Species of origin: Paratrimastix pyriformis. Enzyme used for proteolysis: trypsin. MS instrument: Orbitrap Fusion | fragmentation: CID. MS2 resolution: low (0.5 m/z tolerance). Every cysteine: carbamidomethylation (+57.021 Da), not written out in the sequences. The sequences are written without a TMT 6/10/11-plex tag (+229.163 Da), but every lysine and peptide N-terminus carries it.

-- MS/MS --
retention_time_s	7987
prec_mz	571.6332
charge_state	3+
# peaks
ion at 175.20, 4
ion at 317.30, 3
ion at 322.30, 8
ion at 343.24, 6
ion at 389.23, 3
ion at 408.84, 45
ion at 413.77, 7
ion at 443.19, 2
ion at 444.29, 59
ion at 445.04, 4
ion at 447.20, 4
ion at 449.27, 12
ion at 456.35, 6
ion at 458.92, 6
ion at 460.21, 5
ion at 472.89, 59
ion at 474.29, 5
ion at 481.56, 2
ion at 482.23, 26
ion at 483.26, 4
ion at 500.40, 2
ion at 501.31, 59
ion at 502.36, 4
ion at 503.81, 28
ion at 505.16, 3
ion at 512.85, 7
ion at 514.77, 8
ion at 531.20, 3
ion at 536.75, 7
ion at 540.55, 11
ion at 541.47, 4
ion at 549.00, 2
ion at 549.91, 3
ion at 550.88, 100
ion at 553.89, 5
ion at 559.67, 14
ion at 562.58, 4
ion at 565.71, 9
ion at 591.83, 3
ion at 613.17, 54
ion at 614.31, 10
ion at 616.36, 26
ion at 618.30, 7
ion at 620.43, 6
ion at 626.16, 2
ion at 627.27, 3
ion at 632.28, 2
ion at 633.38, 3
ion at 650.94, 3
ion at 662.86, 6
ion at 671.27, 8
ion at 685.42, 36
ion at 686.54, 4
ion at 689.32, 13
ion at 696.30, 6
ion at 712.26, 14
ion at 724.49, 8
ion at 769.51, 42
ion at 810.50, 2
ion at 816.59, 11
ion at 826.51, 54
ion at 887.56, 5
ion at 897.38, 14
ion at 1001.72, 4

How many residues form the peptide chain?
A total of 14 residues.

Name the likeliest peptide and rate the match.
TVAALMAGGVMCFR (0.99)

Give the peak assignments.
175.20: y1, 322.30: y2, 482.23: y3, 613.17: y4, 712.26: y5, 769.51: y6, 826.51: y7, 413.77: y7^2, 897.38: y8, 449.27: y8^2, 514.77: y9^2, 685.42: b5, 816.59: b6, 408.84: b6^2, 887.56: b7, 444.29: b7^2, 472.89: b8^2, 1001.72: b9, 550.88: b10^2, 616.36: b11^2, 501.31: b3 or b9^2, 565.71: precursor-H2O^3, 614.31: y4 iso1, 686.54: b5 iso1